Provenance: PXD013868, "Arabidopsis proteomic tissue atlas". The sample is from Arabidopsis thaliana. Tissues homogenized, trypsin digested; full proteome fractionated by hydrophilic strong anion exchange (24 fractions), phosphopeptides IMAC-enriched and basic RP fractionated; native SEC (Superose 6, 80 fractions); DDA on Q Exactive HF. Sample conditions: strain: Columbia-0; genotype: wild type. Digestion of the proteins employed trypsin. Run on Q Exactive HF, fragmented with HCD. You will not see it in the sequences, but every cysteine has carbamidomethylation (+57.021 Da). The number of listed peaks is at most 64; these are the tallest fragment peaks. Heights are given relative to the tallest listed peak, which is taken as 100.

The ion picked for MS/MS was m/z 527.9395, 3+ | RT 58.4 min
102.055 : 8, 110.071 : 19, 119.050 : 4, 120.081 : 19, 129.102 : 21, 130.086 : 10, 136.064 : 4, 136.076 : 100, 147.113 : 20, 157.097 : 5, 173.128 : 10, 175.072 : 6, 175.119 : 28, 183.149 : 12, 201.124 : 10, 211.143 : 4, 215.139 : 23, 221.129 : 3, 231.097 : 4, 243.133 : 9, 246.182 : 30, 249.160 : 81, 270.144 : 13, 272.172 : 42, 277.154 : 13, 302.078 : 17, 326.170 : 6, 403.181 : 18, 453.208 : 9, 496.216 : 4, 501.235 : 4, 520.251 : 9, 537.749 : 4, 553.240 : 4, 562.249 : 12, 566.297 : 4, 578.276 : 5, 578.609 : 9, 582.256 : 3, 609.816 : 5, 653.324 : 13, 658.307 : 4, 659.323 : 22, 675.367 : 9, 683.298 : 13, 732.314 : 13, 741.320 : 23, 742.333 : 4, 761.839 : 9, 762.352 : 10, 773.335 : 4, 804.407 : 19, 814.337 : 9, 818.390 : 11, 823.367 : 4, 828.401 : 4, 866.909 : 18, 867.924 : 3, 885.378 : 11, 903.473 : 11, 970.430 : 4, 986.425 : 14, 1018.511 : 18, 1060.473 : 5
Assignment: YLSSLDVEDAKDVK (secure)
Chemical formula: C69H112N16O26 | Theoretical neutral mass: 1580.7934 Da | Share of listed intensity explained: 44% | Bonds covered: 9 of 13 | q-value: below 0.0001 | Order taken from the database: Y1-L2, D9-D12
Labelled peaks:
102.06 → imm(E)
129.10 → y(1)-H2O
130.09 → y(1)-NH3
136.08 → imm(Y)
147.11 → y(1)
246.18 → y(2)
249.16 → a(2)
277.15 → b(2)
403.18 → int SSLD
501.24 → y(9)-NH3^2
566.30 → y(10)^2
609.82 → y(11)^2
653.32 → y(12)^2
675.37 → y(6)
804.41 → y(7)
903.47 → y(8)
1018.51 → y(9)